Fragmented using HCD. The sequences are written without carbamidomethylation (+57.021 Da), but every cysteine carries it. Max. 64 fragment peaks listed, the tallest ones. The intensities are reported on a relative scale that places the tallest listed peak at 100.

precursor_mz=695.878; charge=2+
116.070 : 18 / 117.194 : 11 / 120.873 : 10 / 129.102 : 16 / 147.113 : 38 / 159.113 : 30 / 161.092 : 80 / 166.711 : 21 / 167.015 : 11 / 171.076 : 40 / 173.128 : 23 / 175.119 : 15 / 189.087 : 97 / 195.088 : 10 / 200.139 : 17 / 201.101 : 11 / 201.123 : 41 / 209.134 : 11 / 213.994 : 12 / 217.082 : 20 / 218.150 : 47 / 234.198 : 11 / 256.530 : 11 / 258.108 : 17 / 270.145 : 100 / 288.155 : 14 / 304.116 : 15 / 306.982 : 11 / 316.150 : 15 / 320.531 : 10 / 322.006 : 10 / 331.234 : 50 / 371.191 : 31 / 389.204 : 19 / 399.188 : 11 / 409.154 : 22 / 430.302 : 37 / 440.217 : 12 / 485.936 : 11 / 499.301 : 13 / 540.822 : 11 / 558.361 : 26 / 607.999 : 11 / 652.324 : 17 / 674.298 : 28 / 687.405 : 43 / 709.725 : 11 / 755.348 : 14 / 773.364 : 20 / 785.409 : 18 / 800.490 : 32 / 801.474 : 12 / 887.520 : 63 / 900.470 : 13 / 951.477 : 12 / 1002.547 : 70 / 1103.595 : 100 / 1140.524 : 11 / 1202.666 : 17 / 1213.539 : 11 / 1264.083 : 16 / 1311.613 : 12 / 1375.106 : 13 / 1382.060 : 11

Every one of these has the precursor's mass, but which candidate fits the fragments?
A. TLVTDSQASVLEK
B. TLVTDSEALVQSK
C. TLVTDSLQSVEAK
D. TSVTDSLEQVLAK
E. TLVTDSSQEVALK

It's D: TSVTDSLEQVLAK. How many b and y ions does each candidate match? 1 for A, 1 for B, 2 for C, 14 for D and 4 for E.

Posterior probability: 0.99
Marked peaks: {"147.113": "y1", "218.150": "y2", "331.234": "y3", "430.302": "y4", "558.361": "y5", "687.405": "y6", "800.490": "y7", "887.520": "y8", "1002.547": "y9", "1103.595": "y10", "1202.666": "y11", "189.087": "b2", "288.155": "b3", "389.204": "b4", "129.102": "y1-H2O", "200.139": "y2-H2O", "201.123": "y2-NH3", "171.076": "b2-H2O", "270.145": "b3-H2O", "371.191": "b4-H2O", "161.092": "a2", "217.082": "int(TD)", "258.108": "int(EQ)", "304.116": "int(TDS)", "316.150": "int(VTD)"}